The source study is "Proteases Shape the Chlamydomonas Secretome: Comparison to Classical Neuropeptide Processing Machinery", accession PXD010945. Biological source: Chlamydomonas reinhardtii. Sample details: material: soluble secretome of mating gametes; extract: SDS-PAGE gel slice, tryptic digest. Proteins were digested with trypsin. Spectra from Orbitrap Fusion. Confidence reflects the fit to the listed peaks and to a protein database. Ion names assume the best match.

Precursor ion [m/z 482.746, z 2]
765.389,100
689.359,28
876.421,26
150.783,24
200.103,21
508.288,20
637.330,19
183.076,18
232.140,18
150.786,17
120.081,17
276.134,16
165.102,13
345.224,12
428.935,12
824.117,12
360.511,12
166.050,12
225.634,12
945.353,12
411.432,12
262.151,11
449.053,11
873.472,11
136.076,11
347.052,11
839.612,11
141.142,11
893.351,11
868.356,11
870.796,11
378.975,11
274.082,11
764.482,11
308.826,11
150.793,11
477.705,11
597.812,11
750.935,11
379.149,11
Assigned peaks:
232.140 → y2 +GR
345.224 → y3 +L
508.288 → y4 +Y
637.330 → y5 +E
765.389 → y6 +Q
200.103 → b2 +AQ
876.421 → y7-NH3
183.076 → b2-NH3
136.076 → imm(Y)
Rank 1: AQQEYLGR
Match probability: 0.99
Modified residues: none; Molecular formula: C41H65N13O14; Monoisotopic mass: 963.4774 Da; Share of listed intensity explained: 38%; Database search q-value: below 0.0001; Source protein: SAM-dependent MTase RsmB/NOP-type domain-containing protein (CHLRE_03g179860v5, A0A2K3DXQ0); Order not fixed by the main ion series: A1-Q2, G7-R8